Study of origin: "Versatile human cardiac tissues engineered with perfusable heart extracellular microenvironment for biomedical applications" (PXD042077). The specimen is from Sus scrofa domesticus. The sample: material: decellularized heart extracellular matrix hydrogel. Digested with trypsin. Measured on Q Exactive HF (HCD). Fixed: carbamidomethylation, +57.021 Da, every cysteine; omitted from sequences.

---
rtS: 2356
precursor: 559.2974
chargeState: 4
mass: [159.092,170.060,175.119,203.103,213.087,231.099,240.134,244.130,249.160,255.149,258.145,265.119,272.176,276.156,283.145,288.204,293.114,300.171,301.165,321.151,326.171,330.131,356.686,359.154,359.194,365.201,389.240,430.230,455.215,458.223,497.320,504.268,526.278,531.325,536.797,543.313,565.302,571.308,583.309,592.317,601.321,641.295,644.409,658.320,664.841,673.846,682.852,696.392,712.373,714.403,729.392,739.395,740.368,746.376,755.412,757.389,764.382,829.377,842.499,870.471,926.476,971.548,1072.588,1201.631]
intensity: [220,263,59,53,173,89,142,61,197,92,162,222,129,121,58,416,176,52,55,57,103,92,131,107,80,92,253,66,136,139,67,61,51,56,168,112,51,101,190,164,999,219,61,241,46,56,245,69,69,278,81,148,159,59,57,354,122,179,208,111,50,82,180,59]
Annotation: [(276.16, "y(2)"), (389.24, "y(3)"), (504.27, "y(4)"), (601.32, "y(5)"), (301.17, "y(5)²⁺"), (714.40, "y(6)"), (842.50, "y(7)"), (971.55, "y(8)"), (1072.59, "y(9)"), (536.80, "y(9)²⁺"), (1201.63, "y(10)"), (682.85, "y(11)²⁺"), (739.40, "y(12)²⁺"), (300.17, "b(2)"), (658.32, "b(5)"), (757.39, "b(6)"), (870.47, "b(7)"), (258.15, "y(2)-H2O"), (583.31, "y(5)-H2O"), (696.39, "y(6)-H2O"), (592.32, "y(10)-H2O²⁺"), (673.85, "y(11)-H2O²⁺"), (641.30, "b(5)-NH3"), (321.15, "b(5)-NH3²⁺"), (740.37, "b(6)-NH3"), (272.18, "a(2)"), (729.39, "a(6)"), (203.10, "ET-CO internal"), (213.09, "PD internal"), (231.10, "ET internal"), (244.13, "KD internal"), (265.12, "YE-CO internal"), (293.11, "YE internal"), (326.17, "LPD internal"), (330.13, "DDV internal"), (359.15, "KDD internal"), (359.19, "TEK internal"), (455.22, "PDLE internal"), (458.22, "KDDV internal"), (159.09, "Imm-W")]
Suggested sequence: WLKDDVLYETEKLPDLEK - 99%
Modifications: none
Calculated mass: 2233.1518 Da
Precursor mass error: +3.9 ppm
Backbone bonds with an ion: 13 of 17